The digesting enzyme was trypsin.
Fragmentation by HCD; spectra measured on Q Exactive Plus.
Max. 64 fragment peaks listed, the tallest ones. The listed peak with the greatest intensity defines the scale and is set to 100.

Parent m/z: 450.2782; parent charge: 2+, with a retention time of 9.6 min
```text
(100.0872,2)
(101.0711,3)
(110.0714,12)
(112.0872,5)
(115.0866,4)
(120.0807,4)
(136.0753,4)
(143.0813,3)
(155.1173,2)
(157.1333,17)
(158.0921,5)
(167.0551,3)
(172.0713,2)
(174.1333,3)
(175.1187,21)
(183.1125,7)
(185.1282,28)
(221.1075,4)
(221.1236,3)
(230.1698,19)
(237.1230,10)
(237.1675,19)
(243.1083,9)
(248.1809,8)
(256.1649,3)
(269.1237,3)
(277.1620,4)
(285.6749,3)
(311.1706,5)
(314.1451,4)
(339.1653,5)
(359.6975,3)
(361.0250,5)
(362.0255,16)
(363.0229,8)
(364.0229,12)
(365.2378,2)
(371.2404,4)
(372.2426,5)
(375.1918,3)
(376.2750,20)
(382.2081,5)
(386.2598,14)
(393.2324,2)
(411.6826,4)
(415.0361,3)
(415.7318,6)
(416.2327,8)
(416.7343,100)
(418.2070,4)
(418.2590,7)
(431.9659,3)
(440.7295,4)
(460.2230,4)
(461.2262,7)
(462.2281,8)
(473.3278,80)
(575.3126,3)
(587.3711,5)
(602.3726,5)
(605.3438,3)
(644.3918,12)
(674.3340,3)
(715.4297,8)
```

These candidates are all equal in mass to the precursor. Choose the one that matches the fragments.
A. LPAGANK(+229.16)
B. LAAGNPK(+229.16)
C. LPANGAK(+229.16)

The peptide is LAAGNPK(+229.16) (B).

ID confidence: very high
Peak identities: [(157.1333, "a(2)"), (185.1282, "b(2)"), (230.1698, "whole tag"), (243.1083, "AGN internal"), (256.1649, "b(3)"), (269.1237, "GNP internal"), (314.1451, "AAGN internal"), (376.2750, "y(1)"), (473.3278, "y(2)"), (587.3711, "y(3)"), (644.3918, "y(4)"), (715.4297, "y(5)")]